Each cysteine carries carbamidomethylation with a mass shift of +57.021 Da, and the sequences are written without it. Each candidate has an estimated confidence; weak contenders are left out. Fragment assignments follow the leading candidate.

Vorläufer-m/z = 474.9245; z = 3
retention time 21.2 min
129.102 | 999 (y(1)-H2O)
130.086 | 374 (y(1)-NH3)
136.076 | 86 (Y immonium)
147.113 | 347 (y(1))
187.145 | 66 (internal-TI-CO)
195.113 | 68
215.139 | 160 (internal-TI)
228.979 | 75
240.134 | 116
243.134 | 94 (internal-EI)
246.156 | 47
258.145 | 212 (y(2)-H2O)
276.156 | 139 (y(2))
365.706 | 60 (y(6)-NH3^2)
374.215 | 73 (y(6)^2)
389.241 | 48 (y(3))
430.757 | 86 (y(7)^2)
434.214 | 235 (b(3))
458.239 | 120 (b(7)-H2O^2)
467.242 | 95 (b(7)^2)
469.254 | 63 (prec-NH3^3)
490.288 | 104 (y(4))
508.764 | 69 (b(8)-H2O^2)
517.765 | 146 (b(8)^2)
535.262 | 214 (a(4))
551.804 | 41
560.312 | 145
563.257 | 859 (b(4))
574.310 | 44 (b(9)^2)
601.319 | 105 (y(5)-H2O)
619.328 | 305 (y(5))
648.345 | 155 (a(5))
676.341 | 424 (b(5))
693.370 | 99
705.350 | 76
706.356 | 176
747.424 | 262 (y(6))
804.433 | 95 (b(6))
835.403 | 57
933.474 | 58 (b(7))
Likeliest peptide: RYNEIKETIEK (near certain, 99%)
Share of listed intensity explained: 87%
Bonds covered: 8 of 10
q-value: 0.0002
Measured neutral mass: 1421.752 Da
Order not fixed by the main ion series: R1-N3

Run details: The sample: organism: Metallosphaera javensis and Candidatus Micrarchaeota ARM-1; material: whole cells; treatment: co-culture with symbiont ARM-1. Protease for the digest: trypsin. Recorded with HCD fragmentation (instrument: Orbitrap Exploris 480).